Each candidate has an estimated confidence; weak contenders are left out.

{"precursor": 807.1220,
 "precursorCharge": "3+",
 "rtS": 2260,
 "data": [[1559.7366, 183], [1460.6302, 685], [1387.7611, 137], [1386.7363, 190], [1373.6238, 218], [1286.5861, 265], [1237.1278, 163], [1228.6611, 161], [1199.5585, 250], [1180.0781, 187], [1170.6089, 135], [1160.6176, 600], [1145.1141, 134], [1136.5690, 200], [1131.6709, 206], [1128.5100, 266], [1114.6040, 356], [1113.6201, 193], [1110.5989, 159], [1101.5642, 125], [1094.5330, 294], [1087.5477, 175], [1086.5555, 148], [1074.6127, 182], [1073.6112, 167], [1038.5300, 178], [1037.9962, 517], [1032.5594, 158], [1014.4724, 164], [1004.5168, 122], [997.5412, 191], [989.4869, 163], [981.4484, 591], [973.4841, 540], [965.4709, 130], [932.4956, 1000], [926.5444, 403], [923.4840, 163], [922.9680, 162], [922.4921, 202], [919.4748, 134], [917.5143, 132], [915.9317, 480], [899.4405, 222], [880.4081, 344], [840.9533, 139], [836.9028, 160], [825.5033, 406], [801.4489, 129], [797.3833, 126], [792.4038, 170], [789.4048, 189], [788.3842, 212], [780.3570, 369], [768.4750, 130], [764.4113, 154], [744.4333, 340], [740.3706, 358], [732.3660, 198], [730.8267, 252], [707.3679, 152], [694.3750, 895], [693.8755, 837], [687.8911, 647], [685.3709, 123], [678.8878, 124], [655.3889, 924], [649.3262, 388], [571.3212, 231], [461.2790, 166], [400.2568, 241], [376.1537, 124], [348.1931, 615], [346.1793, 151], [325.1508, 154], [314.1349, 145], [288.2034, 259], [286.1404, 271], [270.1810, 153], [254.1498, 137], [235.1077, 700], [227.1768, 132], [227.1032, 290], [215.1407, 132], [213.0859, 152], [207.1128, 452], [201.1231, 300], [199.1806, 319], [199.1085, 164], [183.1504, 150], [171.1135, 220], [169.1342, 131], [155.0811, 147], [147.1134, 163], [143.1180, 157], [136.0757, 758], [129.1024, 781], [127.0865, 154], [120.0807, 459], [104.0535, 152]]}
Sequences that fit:
#1 IRNISLGYTLKDLPAFGLNSAR - 90%
Modifications: none; Theoretical neutral mass: 2418.3383 Da; Error: +2.4 ppm; Share of listed intensity explained: 19%; Backbone bonds with an ion: 6 of 21; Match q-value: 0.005; Taxon: Cellulophaga lytica
Assignments:
immonium F 120.0807
b2-NH3^2+ 127.0865
immonium Y 136.0757
b12-H2O^2+ 678.8878
b12^2+ 687.8911
b13^2+ 744.4333
y7 764.4113
precursor-NH3^3+ 801.4489
b8 917.5143
y9 932.4956
b10-H2O 1113.6201
b10-NH3 1114.6040
b10 1131.6709
y21-NH3^2+ 1145.1141
y11 1160.6176

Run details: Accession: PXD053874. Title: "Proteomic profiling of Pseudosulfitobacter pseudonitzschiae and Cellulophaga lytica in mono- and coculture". The study covers Cellulophaga lytica and Pseudosulfitobacter pseudonitzschiae. Recorded for this sample: material: cells from agar colonies; medium: RMAR agar (1.2% agar). Enzyme used for proteolysis: trypsin. Peptides were fragmented with HCD and the spectra were recorded on Orbitrap Exploris 480.